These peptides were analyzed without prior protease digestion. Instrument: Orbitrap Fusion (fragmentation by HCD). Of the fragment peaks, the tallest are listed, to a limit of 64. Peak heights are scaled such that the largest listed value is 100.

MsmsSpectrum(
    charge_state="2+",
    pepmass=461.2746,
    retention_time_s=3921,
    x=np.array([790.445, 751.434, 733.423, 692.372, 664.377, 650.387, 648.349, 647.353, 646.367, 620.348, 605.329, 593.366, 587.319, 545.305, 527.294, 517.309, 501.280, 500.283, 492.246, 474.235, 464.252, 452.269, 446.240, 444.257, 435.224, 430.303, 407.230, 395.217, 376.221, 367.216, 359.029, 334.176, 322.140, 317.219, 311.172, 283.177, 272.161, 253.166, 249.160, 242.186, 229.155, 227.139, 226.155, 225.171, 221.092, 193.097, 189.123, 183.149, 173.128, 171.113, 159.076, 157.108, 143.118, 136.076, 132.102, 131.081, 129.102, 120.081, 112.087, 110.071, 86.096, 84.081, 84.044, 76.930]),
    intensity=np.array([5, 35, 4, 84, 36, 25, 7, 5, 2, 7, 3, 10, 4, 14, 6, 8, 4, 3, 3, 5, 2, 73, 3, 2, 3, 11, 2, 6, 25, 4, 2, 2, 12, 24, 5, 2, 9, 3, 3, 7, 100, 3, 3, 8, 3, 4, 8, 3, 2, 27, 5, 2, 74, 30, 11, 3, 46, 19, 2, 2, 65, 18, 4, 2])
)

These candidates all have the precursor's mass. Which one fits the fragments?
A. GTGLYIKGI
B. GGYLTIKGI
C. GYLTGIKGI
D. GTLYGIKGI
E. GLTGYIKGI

Choose E, GLTGYIKGI. Matches among the b and y ions: 11 for A, 9 for B, 12 for C, 13 for D and 15 for E.

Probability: 0.99
Annotated peaks:
mz,ion
84.081,imm. K-NH3
86.096,imm. L/I
131.081,int(TG-CO)
132.102,y1
136.076,imm. Y
143.118,a2
159.076,int(TG)
171.113,b2
189.123,y2
193.097,int(GY-CO)
221.092,int(GY)
242.186,int(IK)
272.161,b3
311.172,b4-H2O
317.219,y3
322.140,int(TGY)
334.176,int(GYI)
367.216,b7++
376.221,y7++
430.303,y4
435.224,int(LTGY)
452.269,p-H2O++
464.252,a5
474.235,b5-H2O
492.246,b5
587.319,b6-H2O
593.366,y5
605.329,b6
650.387,y6
733.423,b7
751.434,y7
790.445,b8